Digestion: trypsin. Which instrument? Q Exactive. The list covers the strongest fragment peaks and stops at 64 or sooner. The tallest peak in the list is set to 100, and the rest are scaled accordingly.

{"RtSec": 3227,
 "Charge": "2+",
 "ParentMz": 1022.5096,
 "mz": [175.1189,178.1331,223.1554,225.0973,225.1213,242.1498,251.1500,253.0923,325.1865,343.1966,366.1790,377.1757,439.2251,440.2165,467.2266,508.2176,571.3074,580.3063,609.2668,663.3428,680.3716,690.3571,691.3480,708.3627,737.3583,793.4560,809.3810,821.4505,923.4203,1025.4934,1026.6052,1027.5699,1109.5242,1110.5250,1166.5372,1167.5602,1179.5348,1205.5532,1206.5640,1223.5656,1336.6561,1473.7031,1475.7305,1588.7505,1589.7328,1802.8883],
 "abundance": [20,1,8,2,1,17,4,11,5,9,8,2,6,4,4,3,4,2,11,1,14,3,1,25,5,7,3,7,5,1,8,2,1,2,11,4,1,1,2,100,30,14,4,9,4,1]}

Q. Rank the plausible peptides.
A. LQTLDHIGGSVNTVTMSDR
Estimated confidence: 99%
Other possibilities: n/a

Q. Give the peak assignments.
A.
  175.12 y1 +R
  377.18 y3 +SD
  508.22 y4 +M
  609.27 y5 +T
  809.38 y7 +TV
  923.42 y8 +N
  1109.52 y10 +SV
  1166.54 y11 +G
  1223.57 y12 +G
  1336.66 y13 +I
  1473.70 y14 +H
  737.36 y14²⁺
  1588.75 y15 +D
  242.15 b2 +LQ
  343.20 b3 +T
  571.31 b5 +LD
  708.36 b6 +H
  821.45 b7 +I
  1205.55 y12-H2O
  225.12 b2-NH3
  325.19 b3-H2O
  690.36 b6-H2O
  680.37 a6
  793.46 a7
  223.16 int HI-CO
  225.10 int DH-CO
  251.15 int HI
  253.09 int DH
  366.18 int LDH
  467.23 int TLDH

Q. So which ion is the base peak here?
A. That peak, m/z 1223.5656, is y12: the last 12 residues (GGSVNTVTMSDR), charge 1+.

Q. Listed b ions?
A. b2, b3, b5, b6 and b7.